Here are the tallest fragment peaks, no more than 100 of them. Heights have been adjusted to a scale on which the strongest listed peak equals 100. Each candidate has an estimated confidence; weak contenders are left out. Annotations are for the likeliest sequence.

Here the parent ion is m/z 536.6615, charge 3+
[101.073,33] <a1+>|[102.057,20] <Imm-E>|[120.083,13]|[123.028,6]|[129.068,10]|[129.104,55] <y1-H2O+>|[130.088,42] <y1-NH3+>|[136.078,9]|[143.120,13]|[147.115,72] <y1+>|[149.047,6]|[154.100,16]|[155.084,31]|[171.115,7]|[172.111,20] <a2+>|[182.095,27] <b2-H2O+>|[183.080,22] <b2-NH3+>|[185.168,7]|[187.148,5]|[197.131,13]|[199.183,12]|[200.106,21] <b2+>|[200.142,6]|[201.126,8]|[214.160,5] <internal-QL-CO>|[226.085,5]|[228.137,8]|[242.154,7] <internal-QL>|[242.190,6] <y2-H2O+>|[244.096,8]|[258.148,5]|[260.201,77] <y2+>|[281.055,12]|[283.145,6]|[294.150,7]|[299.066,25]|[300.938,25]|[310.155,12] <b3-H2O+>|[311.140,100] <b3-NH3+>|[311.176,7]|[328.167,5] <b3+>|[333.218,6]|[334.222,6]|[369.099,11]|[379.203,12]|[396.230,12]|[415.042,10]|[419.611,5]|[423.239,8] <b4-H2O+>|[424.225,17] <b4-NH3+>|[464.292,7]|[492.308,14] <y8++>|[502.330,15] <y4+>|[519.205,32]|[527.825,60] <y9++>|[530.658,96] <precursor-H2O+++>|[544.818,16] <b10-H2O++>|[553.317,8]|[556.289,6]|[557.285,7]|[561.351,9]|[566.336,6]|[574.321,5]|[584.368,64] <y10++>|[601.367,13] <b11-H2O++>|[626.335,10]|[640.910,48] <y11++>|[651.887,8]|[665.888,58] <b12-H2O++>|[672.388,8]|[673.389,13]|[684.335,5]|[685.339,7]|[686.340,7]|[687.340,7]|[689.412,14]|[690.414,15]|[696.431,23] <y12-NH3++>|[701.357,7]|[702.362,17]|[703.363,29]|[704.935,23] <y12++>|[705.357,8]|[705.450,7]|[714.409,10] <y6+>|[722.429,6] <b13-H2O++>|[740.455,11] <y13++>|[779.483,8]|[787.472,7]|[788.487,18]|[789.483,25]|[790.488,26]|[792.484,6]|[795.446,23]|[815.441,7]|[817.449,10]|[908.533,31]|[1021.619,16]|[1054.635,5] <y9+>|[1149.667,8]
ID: QAQLLALRPDLEIK
Reliability: near certain, 99%
Modifications: none; Molecular formula: C72H126N20O21; Theoretical neutral mass: 1606.9406 Da; Matched intensity: 57%; Bonds covered: 10 of 13; Protein: Porphobilinogen deaminase (hemC, A0A1D2LKC4); Residues: 132-145; Organism: Brochothrix thermosphacta; Precursor neutral mass: 1606.963 Da

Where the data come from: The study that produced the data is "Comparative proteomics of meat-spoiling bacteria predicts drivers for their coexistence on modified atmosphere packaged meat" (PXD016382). Recorded for this sample: material: bacterial cells; medium: meat simulation medium; time: exponential growth phase. The digest was prepared with trypsin. The spectra come from Q Exactive HF-X, and fragmentation was by HCD.